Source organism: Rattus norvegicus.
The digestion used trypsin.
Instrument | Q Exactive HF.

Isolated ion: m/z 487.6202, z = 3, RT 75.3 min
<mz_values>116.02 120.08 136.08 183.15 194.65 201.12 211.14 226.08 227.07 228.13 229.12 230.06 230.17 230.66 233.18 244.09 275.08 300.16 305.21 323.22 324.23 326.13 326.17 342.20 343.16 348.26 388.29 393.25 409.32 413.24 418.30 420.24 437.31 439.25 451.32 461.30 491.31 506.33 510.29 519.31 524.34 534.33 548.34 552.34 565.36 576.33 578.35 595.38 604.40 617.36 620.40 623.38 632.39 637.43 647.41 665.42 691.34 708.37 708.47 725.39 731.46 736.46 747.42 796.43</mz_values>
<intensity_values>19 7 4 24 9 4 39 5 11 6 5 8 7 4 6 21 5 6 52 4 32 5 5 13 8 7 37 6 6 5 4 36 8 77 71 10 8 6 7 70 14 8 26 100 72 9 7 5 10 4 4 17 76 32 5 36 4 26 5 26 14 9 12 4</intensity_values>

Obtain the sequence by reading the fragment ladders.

A neutral mass of 1459.839 Da follows from the precursor at m/z 487.6202 with charge 3+.

y ions read from the C-terminal end; the starting point is water plus a proton (19.018):
y1 451.32: +432.30 = K(+304.21)
y2 565.36: +114.04 = N
y3 725.39: +160.03 = C(+57.02)
y4 796.43: +71.04 = A
Remaining mass between the last y ion and MH+: 664.42 = a stretch of undetermined residues

b series, N-terminal end first, starting from the mass of a proton (1.007):
b2 211.14: +210.13 = possibly L/I + P
b3 324.23: +113.09 = L/I
b4 437.31: +113.08 = L/I
b5 552.34: +115.03 = D
b6 665.42: +113.08 = L/I
b7 736.46: +71.04 = A
Remainder from the last b ion to MH+ minus water: 706.38 = a stretch of undetermined residues

Putting the steps together: (210.13 Da)LLDLAC[Carbamidomethyl]NK[TMTpro]. This is not a full sequence. Read L as L or I.

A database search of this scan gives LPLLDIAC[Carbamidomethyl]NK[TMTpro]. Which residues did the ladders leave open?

Gap 210.13 -> LP (210.137)
Total: 1459.839 Da calculated, 1459.839 Da from the precursor.

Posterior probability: 98%
Matched peaks: [(183.15, "a2"), (201.12, "LD-28 internal"), (211.14, "b2"), (229.12, "LD internal"), (275.08, "C[Carbamidomethyl]N internal"), (300.16, "DIA internal"), (305.21, "intact tag"), (324.23, "b3"), (342.20, "LLD internal"), (409.32, "a4"), (413.24, "LDIA internal"), (437.31, "b4"), (439.25, "PLLD internal"), (451.32, "y1"), (524.34, "a5"), (534.33, "b5-18"), (548.34, "y2-17"), (552.34, "b5"), (565.36, "y2"), (623.38, "PLLDIA internal"), (637.43, "a6"), (647.41, "b6-18"), (665.42, "b6"), (708.37, "y3-17"), (708.47, "a7"), (725.39, "y3"), (736.46, "b7"), (796.43, "y4")]